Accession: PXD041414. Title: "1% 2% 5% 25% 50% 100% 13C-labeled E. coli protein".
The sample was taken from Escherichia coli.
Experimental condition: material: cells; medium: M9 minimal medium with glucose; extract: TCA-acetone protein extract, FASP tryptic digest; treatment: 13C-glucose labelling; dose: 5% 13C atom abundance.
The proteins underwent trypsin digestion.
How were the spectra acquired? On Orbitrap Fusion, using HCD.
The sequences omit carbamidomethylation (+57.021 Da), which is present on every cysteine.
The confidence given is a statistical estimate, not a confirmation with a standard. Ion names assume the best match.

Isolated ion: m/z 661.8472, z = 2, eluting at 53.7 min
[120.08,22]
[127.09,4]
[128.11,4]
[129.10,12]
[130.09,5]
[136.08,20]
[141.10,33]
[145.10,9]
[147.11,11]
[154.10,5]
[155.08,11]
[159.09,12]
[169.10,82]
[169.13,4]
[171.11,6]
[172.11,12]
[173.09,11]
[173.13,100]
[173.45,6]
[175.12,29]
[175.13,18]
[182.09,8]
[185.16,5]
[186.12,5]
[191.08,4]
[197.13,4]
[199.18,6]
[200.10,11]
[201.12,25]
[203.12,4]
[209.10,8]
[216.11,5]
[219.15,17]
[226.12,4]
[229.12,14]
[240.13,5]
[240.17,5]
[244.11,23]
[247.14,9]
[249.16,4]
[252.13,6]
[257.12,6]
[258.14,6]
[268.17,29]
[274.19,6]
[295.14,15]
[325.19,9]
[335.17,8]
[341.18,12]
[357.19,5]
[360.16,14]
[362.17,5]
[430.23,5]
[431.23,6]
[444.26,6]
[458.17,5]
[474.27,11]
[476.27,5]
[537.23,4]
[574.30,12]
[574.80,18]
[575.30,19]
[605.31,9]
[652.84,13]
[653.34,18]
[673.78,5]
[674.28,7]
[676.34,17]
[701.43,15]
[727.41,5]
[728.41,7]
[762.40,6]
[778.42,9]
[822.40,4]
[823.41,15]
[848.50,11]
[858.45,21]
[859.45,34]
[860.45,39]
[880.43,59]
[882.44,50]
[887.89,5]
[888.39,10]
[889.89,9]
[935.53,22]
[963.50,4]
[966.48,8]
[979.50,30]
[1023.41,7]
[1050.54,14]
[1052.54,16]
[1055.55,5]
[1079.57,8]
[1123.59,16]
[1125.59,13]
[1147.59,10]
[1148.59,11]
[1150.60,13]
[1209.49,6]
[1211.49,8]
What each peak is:
175.12: y1
935.53: y8
120.08: immonium F
653.34: precursor-18(2+) iso1
1123.59: y10
701.43: y6
652.84: precursor-18(2+)
172.11: a2
848.50: y7
200.10: b2
182.09: b2-18
274.19: y2
257.12: b3
458.17: b5-17
Proposed peptide: QAGMSFSQLVVR, 99%
Modified residues: none | Molecular formula: C57H95N17O17S | Mass error: -1.1 ppm | Matched intensity: 14% | Cleavages seen: 7 of 11 | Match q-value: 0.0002 | Neutral mass: 1321.680 Da | Stretches of unproven order: Q1-A2, S7-V10
Probable second peptide in the scan: ATPAVGFAMGLER/2 at m/z 660.34, with b2 173.09, b4 341.18, y4 474.27, y5 605.31, y6 676.34, y7 823.41, y8 880.43, y9 979.50, y10 1050.54, y11 1147.59